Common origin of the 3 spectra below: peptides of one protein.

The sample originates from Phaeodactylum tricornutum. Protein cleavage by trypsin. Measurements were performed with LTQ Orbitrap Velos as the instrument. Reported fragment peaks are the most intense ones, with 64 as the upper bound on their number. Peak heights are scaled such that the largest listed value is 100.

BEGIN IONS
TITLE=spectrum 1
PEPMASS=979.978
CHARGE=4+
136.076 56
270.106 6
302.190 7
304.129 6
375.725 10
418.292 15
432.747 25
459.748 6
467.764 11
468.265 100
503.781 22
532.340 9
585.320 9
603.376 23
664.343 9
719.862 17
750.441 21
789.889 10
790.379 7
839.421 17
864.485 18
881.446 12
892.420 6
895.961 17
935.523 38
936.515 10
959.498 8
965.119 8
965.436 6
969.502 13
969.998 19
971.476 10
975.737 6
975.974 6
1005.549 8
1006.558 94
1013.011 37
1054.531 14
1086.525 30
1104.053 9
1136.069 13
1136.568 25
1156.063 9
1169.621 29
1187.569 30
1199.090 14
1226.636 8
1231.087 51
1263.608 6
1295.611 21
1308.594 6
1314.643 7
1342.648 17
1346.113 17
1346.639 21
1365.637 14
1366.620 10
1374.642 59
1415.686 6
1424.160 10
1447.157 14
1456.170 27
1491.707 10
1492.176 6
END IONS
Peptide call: (itraq8)-INAFNAAYGTESCVM(ox)SFIVNRPSNEPGFYLER
Match confidence: 99%
Other contenders: nothing close
Matched peaks: 1006.56: b7, 1374.64: y24++, 136.08: imm(Y), 1231.09: y21++, 935.52: b6, 1013.01: y17++, 1187.57: y20++, 1086.53: y18++, 1169.62: b8, 1456.17: y25++, 1136.57: y19++ 13C, 603.38: b3, 750.44: b4, 1295.61: y22++, 970.00: y16++ 13C, 864.49: b5, 895.96: y15++, 839.42: y14++, 1342.65: y24-CH4SO++, 1346.11: y23++, 418.29: b1, 1447.16: y25-H2O++, 1054.53: y18-CH4SO++, 1199.09: y21-CH4SO++, 1365.64: y24-H2O++, 969.50: y16++, 1136.07: y19++, 881.45: y7, 789.89: y13++, 1491.71: y26++, 532.34: b2, 1226.64: b9, 1263.61: y22-CH4SO++, 975.74: p-NH3++++

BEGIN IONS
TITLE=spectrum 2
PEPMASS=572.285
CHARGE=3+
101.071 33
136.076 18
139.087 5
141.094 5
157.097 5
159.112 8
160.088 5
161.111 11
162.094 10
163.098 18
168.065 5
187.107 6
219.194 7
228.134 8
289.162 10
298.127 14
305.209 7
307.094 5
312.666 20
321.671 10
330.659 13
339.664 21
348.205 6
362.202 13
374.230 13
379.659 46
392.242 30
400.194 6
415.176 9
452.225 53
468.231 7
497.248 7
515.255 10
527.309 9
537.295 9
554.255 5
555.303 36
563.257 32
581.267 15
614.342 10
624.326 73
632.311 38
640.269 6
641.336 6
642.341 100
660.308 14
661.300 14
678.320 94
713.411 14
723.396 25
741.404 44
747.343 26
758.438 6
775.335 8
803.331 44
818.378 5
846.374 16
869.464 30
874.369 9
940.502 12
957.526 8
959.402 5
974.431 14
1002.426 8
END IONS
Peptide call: (itraq8)-SYSVQAN(-nh3)PEGGRY
Match confidence: 90%
Other contenders: nothing close
Matched peaks: 642.34: b3, 678.32: y6, 624.33: b3-H2O, 452.23: y4, 379.66: y7-NH3++, 741.40: b4, 555.30: b2, 101.07: imm(Q), 563.26: y5-H2O, 869.46: b5, 392.24: b1, 723.40: b4-H2O, 339.66: y6++, 136.08: imm(Y), 846.37: y8, 581.27: y5, 713.41: a4, 974.43: y9, 661.30: y6-NH3, 660.31: y6-H2O, 330.66: y6-H2O++, 940.50: b6, 614.34: a3, 415.18: y8-NH3++, 537.30: b2-H2O, 527.31: a2, 159.11: int. SV-CO, 775.34: y7, 228.13: int. VQ, 497.25: int. PEGGR, 400.19: int. EGGR, 187.11: int. SV

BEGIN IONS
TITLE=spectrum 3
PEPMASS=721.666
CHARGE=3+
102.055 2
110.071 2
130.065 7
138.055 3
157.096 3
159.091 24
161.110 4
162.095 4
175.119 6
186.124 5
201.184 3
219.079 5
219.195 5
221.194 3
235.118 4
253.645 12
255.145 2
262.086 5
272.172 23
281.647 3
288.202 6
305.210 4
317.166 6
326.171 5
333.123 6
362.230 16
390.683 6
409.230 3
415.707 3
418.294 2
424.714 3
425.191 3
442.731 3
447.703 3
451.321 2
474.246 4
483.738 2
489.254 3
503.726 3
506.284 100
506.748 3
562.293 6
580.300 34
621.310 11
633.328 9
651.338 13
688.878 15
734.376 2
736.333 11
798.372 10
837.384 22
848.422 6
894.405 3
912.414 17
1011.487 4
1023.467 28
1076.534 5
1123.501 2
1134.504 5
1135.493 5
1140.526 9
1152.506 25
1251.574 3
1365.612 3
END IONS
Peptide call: (itraq8)-GW(diox)AM(ox)NVEWTDDPHPR
Match confidence: 90%
Other contenders: nothing close
Matched peaks: 506.28: y4, 580.30: b2, 1023.47: y8, 1152.51: y9, 159.09: imm(W), 272.17: y2, 837.38: y7, 912.41: b5, 362.23: b1, 651.34: b3, 253.65: y4++, 621.31: y5, 736.33: y6, 798.37: b4, 1140.53: b7, 633.33: b3-H2O, 562.29: b2-H2O, 175.12: y1, 848.42: b5-CH4SO, 333.12: int. AM(ox)N, 219.08: int. AM(ox), 262.09: int. M(ox)N, 1134.50: y9-H2O, 1135.49: y9-NH3, 1076.53: b7-CH4SO, 1011.49: b6, 235.12: int. PH, 305.21: cleaved tag, 489.25: y4-NH3, 409.23: y3, 1365.61: y11, 894.41: b5-H2O, 503.73: y8-NH3++, 1251.57: y10, 255.15: y2-NH3, 102.06: imm(E), 110.07: imm(H), 1123.50: b7-NH3, 734.38: b4-CH4SO

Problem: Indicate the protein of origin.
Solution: Multifunctional fusion protein (rbcS, Q9TK51).

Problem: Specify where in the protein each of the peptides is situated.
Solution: GWAMNVEWTDDPHPR (30-44), INAFNAAYGTESCVMSFIVNRPSNEPGFYLER (82-113), SYSVQANPEGGRY (127-139).

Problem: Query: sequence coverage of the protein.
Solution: They cover 60 of 139 residues (43%).